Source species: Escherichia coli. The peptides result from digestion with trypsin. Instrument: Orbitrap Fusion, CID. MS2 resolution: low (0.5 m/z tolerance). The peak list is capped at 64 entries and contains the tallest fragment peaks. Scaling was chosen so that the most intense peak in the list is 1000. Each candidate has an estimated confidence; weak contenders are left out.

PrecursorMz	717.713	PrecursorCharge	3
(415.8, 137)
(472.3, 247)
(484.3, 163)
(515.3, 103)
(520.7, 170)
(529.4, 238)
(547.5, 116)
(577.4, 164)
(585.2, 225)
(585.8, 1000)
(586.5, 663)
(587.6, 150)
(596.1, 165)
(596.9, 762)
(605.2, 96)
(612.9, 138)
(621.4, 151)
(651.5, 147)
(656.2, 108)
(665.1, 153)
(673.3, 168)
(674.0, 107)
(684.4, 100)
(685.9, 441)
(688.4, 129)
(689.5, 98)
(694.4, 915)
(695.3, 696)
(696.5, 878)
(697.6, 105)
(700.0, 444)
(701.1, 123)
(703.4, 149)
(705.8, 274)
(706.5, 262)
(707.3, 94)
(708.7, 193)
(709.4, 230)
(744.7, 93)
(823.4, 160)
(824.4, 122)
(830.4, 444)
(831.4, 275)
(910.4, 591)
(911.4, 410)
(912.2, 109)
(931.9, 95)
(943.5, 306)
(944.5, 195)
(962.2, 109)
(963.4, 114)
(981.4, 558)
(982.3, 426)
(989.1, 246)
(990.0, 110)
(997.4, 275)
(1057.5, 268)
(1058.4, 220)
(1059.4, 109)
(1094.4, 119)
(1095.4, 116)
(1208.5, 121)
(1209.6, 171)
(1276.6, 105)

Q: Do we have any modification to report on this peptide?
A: Yes. The peptide carries the following: a TMT 6/10/11-plex tag on the N-terminus.

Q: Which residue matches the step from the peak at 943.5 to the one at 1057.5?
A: It works out to 114.0, which fits asparagine (N) (residue mass 114.0).

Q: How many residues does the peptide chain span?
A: 18 residues in total.

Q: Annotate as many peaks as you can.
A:
484.3: y4
694.4: y6 +PI
823.4: y7 +E
910.4: y8 +S
981.4: y9 +A
1094.4: y10 +L
1208.5: y11 +N
605.2: y11^2+
830.4: b6
943.5: b7 +I
1057.5: b8 +N
585.8: b9^2+ +L
621.4: b10^2+ +A
665.1: b11^2+ +S
989.1: b17^2+
688.4: a5
831.4: b6 M+1
911.4: y8 M+1
944.5: b7 M+1
982.3: y9 M+1
1058.4: b8 M+1

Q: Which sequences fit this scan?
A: (tmt)-LAGNMNINLASEPIGHDR - 99%

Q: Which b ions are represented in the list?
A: b6, b7, b8, b9, b10, b11 and b17.

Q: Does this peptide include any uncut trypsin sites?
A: No missed sites.

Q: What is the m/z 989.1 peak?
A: The signal at m/z 989.1 corresponds to b17^2+, namely the first 17 residues (LAGNMNINLASEPIGHD), charge 2+.